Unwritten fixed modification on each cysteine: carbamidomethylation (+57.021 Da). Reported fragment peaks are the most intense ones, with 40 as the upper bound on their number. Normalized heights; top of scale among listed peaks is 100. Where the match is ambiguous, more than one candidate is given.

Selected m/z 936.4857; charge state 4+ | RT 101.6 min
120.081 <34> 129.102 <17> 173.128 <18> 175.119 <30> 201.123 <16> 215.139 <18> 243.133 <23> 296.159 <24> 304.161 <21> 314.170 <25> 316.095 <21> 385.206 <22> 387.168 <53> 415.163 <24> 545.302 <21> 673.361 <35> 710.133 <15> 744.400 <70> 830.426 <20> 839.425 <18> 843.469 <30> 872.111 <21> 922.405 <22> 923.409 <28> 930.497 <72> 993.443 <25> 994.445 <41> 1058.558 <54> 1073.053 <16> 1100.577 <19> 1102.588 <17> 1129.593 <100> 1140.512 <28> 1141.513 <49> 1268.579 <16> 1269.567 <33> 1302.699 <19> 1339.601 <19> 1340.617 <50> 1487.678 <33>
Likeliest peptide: [Gln->pyro-Glu]-QM[Oxidation]GVPVHINIEEIRKPELDGM[Oxidation]LVAQSVAQQLER, 0.90
PTMs: cyclisation to pyroglutamate on the N-terminus, oxidation on M2 and oxidation on M21; Molecular formula: C161H268N46O52S2; Theoretical neutral mass: 3741.9182 Da; Explained intensity: 49%; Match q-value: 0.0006; Precursor neutral mass: 3741.914 Da
Matched peaks: 175.119 [y1]; 215.139 [internal IE-CO]; 243.133 [internal IE]; 304.161 [y2]; 316.095 [b3]; 387.168 [a4]; 415.163 [b4]; 545.302 [y4]; 673.361 [y5]; 744.400 [y6]; 843.469 [y7]; 872.111 [b23 3+]; 930.497 [y8]; 1058.558 [y9]; 1129.593 [y10]

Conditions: Proteolysis: trypsin. Which instrument? Q Exactive HF.